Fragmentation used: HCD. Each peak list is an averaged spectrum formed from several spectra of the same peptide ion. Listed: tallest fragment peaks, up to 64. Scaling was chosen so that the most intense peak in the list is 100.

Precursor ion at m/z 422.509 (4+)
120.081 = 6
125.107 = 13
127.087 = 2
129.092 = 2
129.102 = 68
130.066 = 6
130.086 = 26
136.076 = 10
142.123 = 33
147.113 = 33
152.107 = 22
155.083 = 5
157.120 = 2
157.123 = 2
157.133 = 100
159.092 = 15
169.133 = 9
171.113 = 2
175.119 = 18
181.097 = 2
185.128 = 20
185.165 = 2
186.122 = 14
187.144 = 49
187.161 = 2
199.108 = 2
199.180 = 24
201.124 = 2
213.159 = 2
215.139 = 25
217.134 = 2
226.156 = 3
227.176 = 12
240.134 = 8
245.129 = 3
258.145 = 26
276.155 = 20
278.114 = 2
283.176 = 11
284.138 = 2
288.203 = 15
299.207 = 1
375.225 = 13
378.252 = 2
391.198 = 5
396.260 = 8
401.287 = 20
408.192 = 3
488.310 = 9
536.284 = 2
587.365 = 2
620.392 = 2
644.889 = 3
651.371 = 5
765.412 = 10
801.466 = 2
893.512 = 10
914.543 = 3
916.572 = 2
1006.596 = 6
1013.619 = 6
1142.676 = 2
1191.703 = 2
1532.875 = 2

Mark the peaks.
internal-PG-CO at 127.09; y1-H2O at 129.10; y2-NH3 2+ at 130.07; y1-NH3 at 130.09; imm. Y at 136.08; y1 at 147.11; internal-PG at 155.08; a2 at 157.13; internal-TP-CO at 171.11; internal-TP-H2O at 181.10; b2 at 185.13; internal-LV-CO at 185.17; internal-GK at 186.12; internal-LT-CO at 187.14; internal-TP at 199.11; internal-LL-CO at 199.18; internal-LV at 213.16; internal-LT at 215.14; internal-LL at 227.18; y2-H2O at 258.15; y2 at 276.16; internal-NY at 278.11; internal-PGK at 283.18; internal-GKL at 299.21; y3 at 375.23; internal-NYL at 391.20; internal-PGKL at 396.26; y4 at 488.31; y11 2+ at 644.89; y5 at 651.37; y6 at 765.41; y7 at 893.51; y8 at 1006.60; y10 at 1191.70

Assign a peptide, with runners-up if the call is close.
ALLTPGKLKNYLVEK (confident)